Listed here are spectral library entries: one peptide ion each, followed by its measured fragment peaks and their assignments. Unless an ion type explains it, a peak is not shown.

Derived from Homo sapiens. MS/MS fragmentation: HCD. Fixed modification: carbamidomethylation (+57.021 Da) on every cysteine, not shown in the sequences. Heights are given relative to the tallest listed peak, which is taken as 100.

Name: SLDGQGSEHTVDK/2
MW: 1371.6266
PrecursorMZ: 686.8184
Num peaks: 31
129.1019 14 y1-H2O
130.0858 28 y1-NH3
147.1121 14 y1
173.0553 6 internal-DG
173.1278 100 a2
201.1225 40 b2
262.1391 23 y2
301.1129 7 internal-DGQ
316.1494 17 b3
361.2063 9 y3
462.2507 13 y4
492.2249 8 y9-NH3 2+
529.2455 14 y10 2+
577.7568 7 y11-H2O 2+
578.2491 9 y11-NH3 2+
586.7601 23 y11 2+
599.3109 17 y5
677.8115 7 p-H2O 2+
678.3162 9 p-H2O 2+ isotope
728.3564 7 y6
815.3896 10 y7
854.3932 9 y8-H2O
872.4058 55 y8
911.3790 11 b9
983.4451 7 y9-NH3
1000.4702 5 y9
1012.4304 5 b10
1057.4861 27 y10
1154.5052 7 y11-H2O
1155.4872 8 y11-NH3
1172.5144 33 y11
Reliability: 99%

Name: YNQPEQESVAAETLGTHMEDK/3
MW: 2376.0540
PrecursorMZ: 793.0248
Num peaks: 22
136.0762 47 immonium Y
261.0876 17 b2-NH3
262.1399 10 y2
278.1133 61 b2
355.1616 15 internal-QPE
389.1454 13 b3-NH3
406.1711 38 b3
484.2032 16 internal-PEQE
522.2264 16 y4
659.2864 13 y5
670.3073 15 internal-PEQESV
744.8654 13 y14 2+
817.3472 48 y7
930.4379 39 y8
986.4537 100 y18 2+
1031.4865 68 y9
1041.4886 20 y19-H2O 2+
1041.9677 15 y19-NH3 2+
1160.5316 56 y10
1231.5629 51 y11
1302.6022 73 y12
1488.7214 14 y14
Reliability: 99%